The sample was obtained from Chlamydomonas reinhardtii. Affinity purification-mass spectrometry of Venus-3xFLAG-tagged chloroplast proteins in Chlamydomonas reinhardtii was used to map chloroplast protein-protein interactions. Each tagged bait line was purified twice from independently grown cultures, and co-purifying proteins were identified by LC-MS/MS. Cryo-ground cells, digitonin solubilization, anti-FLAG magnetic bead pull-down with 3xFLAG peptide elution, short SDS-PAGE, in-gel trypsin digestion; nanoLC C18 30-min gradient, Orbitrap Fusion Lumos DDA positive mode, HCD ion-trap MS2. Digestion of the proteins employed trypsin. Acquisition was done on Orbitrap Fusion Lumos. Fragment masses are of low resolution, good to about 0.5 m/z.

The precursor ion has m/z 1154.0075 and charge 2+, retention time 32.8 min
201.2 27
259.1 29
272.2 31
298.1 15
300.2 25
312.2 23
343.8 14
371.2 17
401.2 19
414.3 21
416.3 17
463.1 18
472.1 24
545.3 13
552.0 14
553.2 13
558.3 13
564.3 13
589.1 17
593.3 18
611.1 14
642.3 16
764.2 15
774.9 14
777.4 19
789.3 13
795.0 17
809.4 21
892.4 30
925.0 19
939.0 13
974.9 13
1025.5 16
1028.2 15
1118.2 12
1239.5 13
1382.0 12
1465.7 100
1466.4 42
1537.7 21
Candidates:
  AAEEAVEAAPEAFEESMESGPR, probability 0.90
PTMs: none
Elemental formula: C96H147N25O39S
Backbone bonds with an ion: 7 of 21
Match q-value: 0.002
Taxon: Chlamydomonas reinhardtii
Precursor neutral mass: 2306.000 Da
Residues whose order the peaks leave open: A1-E4, V6-A9, P10-E11, A12-E14, E15-M17, S19-R22
Ions assigned: 416.3 (y4); 545.3 (y5 +E); 892.4 (y8 +ESM); 1239.5 (y11 +AFE); 1465.7 (y13 +PE); 401.2 (b4); 472.1 (b5 +A); 312.2 (y3-NH3); 272.2 (y2 or b3)